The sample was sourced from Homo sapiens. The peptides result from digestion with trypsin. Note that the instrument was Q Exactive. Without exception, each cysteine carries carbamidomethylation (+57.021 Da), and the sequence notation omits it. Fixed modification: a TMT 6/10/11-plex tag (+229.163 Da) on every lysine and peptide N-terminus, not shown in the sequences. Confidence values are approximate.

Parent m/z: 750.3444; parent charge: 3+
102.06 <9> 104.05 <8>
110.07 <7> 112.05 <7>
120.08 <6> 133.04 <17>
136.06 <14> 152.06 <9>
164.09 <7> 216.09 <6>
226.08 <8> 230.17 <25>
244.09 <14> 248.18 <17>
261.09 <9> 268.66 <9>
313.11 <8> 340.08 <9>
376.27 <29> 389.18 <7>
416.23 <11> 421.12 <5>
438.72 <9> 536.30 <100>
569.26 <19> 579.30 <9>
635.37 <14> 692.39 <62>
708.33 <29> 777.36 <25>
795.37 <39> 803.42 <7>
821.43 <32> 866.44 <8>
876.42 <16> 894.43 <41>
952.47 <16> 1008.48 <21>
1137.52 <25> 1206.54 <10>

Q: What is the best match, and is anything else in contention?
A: ADYESVNECMEGVCK
ID confidence: 0.99
Other possibilities: none

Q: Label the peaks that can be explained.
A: immonium E = 102.06, immonium M = 104.05, immonium C(cam) = 133.04, NE-H2O internal = 226.08, intact tag = 230.17, NE internal = 244.09, y2++ = 268.66, y1 = 376.27, b2 = 416.23, ECM internal = 421.12, y2 = 536.30, b3 = 579.30, y3 = 635.37, y4 = 692.39, b4 = 708.33, b5-H2O = 777.36, b5 = 795.37, y5-H2O = 803.42, y5 = 821.43, a6 = 866.44, b6-H2O = 876.42, b6 = 894.43, y6 = 952.47, b7 = 1008.48, b8 = 1137.52